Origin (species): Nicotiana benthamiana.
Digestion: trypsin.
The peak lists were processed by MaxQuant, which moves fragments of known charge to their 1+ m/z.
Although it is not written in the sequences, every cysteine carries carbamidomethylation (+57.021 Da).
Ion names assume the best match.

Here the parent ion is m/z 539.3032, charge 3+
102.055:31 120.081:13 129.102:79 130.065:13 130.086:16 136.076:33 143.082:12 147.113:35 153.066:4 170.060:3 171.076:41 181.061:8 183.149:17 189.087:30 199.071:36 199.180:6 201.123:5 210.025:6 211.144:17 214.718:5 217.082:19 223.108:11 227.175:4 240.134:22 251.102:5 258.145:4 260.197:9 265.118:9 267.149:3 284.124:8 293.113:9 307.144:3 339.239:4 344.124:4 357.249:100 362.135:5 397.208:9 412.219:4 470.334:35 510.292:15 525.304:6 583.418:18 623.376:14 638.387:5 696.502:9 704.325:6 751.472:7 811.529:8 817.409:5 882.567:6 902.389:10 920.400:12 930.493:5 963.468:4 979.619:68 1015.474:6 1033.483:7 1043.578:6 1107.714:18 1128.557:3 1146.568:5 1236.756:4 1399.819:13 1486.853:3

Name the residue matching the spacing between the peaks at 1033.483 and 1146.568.
The difference is 113.085, which corresponds to leucine or isoleucine (L/I), residue mass 113.084.

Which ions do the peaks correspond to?
147.113 → y1
260.197 → y2
357.249 → y3
470.334 → y4
583.418 → y5
696.502 → y6
811.529 → y7
882.567 → y8
979.619 → y9
1107.714 → y10
1236.756 → y11
1399.819 → y12
1486.853 → y13
217.082 → b2
920.400 → b8
1033.483 → b9
1146.568 → b10
129.102 → y1-18
130.086 → y1-17
339.239 → y3-18
199.071 → b2-18
362.135 → b3-18
902.389 → b8-18
1015.474 → b9-18
1128.557 → b10-18
102.055 → a1
189.087 → a2
183.149 → IP-28 internal
199.180 → LI-28 internal
211.144 → IP internal
223.108 → SY-28 internal
227.175 → LI internal
240.134 → EK-18 internal
251.102 → SY internal
258.145 → EK internal
265.118 → YE-28 internal
284.124 → PAD internal
293.113 → YE internal
397.208 → PADL internal
412.219 → KPAD internal
510.292 → PADLI internal
623.376 → PADLII internal
136.076 → immonium Y

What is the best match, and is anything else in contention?
* (ac)-SSYEKPADLIIPIK | probable

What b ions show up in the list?
b2, b8, b9 and b10.

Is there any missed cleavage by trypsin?
None present.

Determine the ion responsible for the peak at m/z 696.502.
The m/z 696.502 peak is y6, meaning the last 6 residues (LIIPIK), charge 1+.

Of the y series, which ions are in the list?
y1, y2, y3, y4, y5, y6, y7, y8, y9, y10, y11, y12 and y13.